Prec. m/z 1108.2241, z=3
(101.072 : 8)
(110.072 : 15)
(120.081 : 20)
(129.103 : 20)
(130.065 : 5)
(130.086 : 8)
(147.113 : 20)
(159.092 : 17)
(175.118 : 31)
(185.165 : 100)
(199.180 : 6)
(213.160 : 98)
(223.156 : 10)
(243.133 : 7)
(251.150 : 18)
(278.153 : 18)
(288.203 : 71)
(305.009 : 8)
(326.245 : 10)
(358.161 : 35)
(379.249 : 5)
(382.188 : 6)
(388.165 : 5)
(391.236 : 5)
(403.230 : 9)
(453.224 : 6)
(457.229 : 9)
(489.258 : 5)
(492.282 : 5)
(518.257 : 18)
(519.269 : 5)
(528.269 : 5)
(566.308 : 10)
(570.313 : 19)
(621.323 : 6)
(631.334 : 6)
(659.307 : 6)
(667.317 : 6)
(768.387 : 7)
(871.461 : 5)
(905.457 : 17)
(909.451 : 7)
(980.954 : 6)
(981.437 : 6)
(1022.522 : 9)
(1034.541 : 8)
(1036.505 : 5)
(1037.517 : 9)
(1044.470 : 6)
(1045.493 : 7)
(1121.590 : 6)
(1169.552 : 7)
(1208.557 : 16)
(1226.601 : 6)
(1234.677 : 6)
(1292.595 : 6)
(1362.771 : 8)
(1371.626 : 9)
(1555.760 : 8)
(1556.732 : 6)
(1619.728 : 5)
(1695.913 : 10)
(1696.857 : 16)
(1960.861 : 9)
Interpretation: VILEDVAMLHIKPDQFTYTSDHFETIMK via the M+1 peak, probability 80%; or VILEDVAMLHIKPDQ[Deamidated]FTYTSDHFETIMK, probability 10%
A deamidated peptide is hard to tell from a heavier isotope of the unmodified one.
Neutral mass: 3321.650 Da (M+1 peak)
Matched peaks (best match): 147.113 y1, 278.153 y2, 391.236 y3, 492.282 y4, 621.323 y5, 768.387 y6, 905.457 y7, 453.224 y7 2+, 1208.557 y10, 1371.626 y11, 1619.728 y13, 1044.470 y17 2+, 1169.552 y19 2+, 213.160 b2, 326.245 b3, 570.313 b5, 871.461 b8, 1121.590 b10, 1234.677 b11, 1362.771 b12, 129.103 y1-H2O, 130.086 y1-NH3, 185.165 a2, 223.156 LH-CO internal, 243.133 LE internal, 251.150 LH internal, 358.161 LED internal, 382.188 MLH internal, 457.229 LEDV internal, 101.072 imm Q, 110.072 imm H, 120.081 imm F

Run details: The sample analysed here came from Homo sapiens. The enzyme used for digestion was trypsin. The peptide ions were fragmented by HCD.